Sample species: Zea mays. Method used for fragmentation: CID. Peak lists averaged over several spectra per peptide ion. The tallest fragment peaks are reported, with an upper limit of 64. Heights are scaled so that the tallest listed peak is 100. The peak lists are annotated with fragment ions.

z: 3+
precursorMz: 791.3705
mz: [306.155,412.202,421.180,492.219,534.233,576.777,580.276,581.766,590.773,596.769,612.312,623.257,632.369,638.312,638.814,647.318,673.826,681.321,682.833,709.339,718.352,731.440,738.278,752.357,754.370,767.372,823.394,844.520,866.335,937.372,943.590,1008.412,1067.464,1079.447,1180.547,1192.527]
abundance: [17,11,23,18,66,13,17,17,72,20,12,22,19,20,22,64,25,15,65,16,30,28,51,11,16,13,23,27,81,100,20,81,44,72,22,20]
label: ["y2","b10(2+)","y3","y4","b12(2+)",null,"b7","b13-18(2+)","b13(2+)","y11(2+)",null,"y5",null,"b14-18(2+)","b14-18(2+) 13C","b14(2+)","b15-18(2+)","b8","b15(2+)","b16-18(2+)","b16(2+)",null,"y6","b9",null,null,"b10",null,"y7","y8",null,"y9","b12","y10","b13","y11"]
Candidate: GHATAAATAADELLAAAQDMADMR
Est. probability: 0.99
Theoretical neutral mass: 2371.0896 Da
Intensity explained: 88%
Cleavages seen: 15 of 23